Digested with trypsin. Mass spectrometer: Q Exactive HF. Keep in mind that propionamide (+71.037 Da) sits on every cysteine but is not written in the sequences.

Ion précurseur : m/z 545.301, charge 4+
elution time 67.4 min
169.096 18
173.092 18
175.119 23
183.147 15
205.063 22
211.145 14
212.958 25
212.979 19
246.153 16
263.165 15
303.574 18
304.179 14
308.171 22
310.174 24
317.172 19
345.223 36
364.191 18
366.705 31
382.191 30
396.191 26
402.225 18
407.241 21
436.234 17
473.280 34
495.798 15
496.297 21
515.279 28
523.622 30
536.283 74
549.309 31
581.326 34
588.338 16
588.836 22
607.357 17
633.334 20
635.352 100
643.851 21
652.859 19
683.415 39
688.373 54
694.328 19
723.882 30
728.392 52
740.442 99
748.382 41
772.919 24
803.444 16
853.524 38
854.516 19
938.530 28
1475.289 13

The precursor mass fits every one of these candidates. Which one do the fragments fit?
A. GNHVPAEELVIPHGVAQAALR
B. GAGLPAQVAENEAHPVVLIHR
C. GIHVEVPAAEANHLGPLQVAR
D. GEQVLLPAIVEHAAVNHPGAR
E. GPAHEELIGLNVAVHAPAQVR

Option C: GIHVEVPAAEANHLGPLQVAR.

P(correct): 99%
Peaks accounted for:
ion	m/z
y1	175.119
y2	246.153
y3	345.223
y4	473.280
y6	683.415
y7	740.442
y8	853.524
y9(2+)	495.798
y11(2+)	588.338
y12(2+)	652.859
y13(2+)	688.373
y14(2+)	723.882
y15(3+)	515.279
b3	308.171
b4	407.241
b5	536.283
b6	635.352
b7(2+)	366.705
b8	803.444
b8(2+)	402.225
b15(2+)	748.382
y12-H2O(2+)	643.851
a6	607.357
int. PA	169.096
int. PL-CO	183.147
int. PL	211.145
y11(2+) M+1	588.836